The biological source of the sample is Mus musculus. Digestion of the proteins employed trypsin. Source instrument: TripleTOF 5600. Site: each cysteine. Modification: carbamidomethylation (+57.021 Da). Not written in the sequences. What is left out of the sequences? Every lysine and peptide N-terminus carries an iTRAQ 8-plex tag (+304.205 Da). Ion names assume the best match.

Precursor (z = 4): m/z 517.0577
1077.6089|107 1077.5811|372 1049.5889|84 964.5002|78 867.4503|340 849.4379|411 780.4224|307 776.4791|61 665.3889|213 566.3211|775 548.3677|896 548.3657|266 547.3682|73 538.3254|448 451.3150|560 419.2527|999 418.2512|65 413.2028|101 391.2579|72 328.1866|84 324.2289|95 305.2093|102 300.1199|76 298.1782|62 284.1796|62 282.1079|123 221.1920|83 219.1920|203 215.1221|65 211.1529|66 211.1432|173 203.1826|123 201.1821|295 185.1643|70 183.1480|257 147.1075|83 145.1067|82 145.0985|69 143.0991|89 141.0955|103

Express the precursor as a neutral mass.
From (m/z − 1.00728) × 4 we get 2064.202 Da.

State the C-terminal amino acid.
Lysine, written K.

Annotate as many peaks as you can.
mz,ion
451.32,y1 +K
548.37,y2 +P
776.48,y4 +DI
419.25,b1 +N
566.32,b2 +F
665.39,b3 +V
780.42,b4 +D
867.45,b5 +S
964.50,b6 +P
1077.58,b7 +I
849.44,b5-H2O
391.26,a1
538.33,a2
1049.59,a7
183.15,internal-PI-CO
211.14,internal-PI
282.11,internal-DSP-H2O
300.12,internal-DSP
324.23,internal-PII
328.19,internal-IVD
413.20,internal-DSPI
305.21,whole tag

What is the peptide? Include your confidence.
NFVDSPIIVDIPK - 99%

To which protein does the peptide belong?
Lysosomal acid glucosylceramidase (Gba1, P17439), residues 414 to 426.